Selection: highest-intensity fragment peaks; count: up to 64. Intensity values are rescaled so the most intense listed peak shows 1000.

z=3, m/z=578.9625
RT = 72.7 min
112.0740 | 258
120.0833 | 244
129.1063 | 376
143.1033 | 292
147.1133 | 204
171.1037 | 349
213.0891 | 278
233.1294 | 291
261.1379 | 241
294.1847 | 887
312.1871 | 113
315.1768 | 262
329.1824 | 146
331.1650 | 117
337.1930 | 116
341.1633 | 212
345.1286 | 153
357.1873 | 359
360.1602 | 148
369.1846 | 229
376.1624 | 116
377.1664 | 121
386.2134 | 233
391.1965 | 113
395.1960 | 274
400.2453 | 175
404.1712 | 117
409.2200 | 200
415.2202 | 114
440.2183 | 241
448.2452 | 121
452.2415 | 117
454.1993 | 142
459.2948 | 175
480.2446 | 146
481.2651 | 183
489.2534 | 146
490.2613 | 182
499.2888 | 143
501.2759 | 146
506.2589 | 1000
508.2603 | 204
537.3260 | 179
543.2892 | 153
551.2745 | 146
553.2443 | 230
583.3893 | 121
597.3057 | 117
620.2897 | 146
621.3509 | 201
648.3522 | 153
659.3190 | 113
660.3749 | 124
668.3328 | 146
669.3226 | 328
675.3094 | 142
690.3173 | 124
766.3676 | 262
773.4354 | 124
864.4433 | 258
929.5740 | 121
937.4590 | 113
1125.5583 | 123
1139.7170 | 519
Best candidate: NTLGIDAIGNPYPDFK (confidence 80%); else NTLGIDALGNPYPDFK (confidence 20%)
Precursor neutral mass: 1733.866 Da
Assignments, taking the likeliest candidate: {"y1": 147.1133, "y2": 294.1847, "y4": 506.2589, "y5": 669.3226, "y6": 766.3676, "y8": 937.4590, "b3": 329.1824, "b5": 499.2888, "y3-18": 391.1965, "b7-17": 668.3328, "F immonium": 120.0833}

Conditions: This sample is of Corynebacterium glutamicum ATCC 13032 origin. Enzyme: trypsin. Instrument used: TripleTOF 6600.